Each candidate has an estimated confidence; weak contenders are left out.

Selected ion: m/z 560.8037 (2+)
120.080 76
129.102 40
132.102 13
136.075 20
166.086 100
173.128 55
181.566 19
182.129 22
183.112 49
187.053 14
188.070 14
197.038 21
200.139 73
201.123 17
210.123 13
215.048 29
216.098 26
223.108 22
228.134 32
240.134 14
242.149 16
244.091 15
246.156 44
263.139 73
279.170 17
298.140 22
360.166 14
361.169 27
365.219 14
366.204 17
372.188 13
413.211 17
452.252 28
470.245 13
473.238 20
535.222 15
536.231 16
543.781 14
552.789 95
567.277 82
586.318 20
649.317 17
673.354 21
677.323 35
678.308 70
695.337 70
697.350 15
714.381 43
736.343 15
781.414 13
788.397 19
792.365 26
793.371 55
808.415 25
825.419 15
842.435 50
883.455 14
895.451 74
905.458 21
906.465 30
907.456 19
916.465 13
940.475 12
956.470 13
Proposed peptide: GEASKLQQFL (tentative, 55%); or TNEKLQQLF (doubtful, 30%)
The evidence is split between these peptides.
Measured neutral mass: 1119.593 Da
Assignments (first sequence): {"120.080": "immonium F", "842.435": "b8", "714.381": "b7", "473.238": "b5", "586.318": "b6", "413.211": "b8-17^2", "279.170": "y2", "697.350": "b7-17", "132.102": "y1"}

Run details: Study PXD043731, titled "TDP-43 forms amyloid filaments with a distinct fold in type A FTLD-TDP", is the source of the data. Organism: Homo sapiens. Digest: chymotrypsin. Acquisition: HCD on Orbitrap Eclipse.